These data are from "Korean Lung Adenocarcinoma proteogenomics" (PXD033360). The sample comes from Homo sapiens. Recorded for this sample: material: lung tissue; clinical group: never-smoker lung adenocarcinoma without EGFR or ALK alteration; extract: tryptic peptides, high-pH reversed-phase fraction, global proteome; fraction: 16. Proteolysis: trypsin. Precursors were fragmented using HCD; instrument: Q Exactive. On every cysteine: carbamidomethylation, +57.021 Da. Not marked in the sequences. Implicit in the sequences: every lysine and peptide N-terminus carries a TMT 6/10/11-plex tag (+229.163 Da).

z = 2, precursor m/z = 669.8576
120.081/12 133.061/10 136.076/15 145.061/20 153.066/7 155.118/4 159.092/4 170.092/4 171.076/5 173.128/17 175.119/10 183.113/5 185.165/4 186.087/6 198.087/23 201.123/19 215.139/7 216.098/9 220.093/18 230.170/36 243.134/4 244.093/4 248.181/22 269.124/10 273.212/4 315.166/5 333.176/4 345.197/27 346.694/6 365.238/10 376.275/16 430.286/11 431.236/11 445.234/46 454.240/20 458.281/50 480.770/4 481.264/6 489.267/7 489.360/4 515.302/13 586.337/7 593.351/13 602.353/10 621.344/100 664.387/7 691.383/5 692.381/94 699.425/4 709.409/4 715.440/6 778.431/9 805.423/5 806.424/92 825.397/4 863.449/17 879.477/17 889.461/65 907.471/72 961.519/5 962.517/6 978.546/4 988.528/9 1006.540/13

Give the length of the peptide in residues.
Length: 11 residues.

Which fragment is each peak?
{"y2": 133.06, "y3": 220.09, "y4": 333.18, "b1": 345.20, "b2": 458.28, "b3": 621.34, "b4": 692.38, "b5": 806.42, "b6": 907.47, "b7": 1006.54, "y4-H2O": 315.17, "b6-H2O": 889.46, "b7-H2O": 988.53, "a2": 430.29, "a3": 593.35, "a4": 664.39, "a5": 778.43, "a6": 879.48, "a7": 978.55, "internal SG": 145.06, "internal TV-CO": 173.13, "internal TV-H2O": 183.11, "internal AN": 186.09, "internal NT-H2O": 198.09, "internal TV": 201.12, "internal NT": 216.10, "imm(Y)": 136.08, "intact tag": 230.17}

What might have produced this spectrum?
DLYANTVLSGG, 0.99

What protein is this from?
Actin, cytoplasmic 2 (ACTG1, P63261), residues 292 to 302; it is shared, with other genes numbering 2.

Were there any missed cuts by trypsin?
No missed sites.

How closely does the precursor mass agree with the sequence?
A theoretical m/z of 669.8588 puts the error at -1.7 ppm.

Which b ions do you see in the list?
b1, b2, b3, b4, b5, b6 and b7.